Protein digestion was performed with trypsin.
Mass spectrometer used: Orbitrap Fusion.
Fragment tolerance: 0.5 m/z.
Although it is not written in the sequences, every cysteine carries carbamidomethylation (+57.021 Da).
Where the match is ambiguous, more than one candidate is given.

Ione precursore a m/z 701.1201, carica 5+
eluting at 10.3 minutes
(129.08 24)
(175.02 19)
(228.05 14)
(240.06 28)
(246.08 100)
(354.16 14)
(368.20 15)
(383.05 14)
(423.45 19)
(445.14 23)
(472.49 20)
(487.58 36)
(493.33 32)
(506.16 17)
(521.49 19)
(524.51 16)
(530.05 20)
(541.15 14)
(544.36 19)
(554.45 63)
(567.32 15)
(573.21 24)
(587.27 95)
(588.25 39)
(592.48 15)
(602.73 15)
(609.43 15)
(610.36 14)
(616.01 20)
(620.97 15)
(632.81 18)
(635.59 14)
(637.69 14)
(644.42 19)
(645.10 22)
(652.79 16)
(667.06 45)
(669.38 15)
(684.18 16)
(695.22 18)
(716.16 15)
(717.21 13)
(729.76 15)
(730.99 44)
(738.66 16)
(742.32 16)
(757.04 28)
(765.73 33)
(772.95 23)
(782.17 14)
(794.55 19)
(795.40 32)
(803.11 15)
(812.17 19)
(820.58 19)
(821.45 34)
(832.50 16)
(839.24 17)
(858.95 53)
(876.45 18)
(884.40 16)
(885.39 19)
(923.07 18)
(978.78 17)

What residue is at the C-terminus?
Arginine, R.

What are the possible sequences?
  SSAHQQPHPHPQQQQQQQINYGDHDPEDAR - 0.99

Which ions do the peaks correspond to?
246.08 y2 or b3 | 587.27 y5 | 554.45 b10^2 | 858.95 b15^2 | 667.06 b12^2 | 730.99 b13^2 | 588.25 y5 iso1 | 175.02 y1 or b2 | 923.07 b16^2 or y23^3 | 839.24 y7 | 602.73 b11^2 | 228.05 b3-H2O or y2-H2O | 383.05 b4

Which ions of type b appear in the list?
b4, b10, b11, b12, b13 and b15.

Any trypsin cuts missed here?
No missed sites.

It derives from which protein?
non-specific serine/threonine protein kinase (Hipk, A0A6M3Q6U2, Drosophila melanogaster), residues 961 to 990; the same sequence is also encoded elsewhere (other genes: 2).

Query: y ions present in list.
y5 and y7.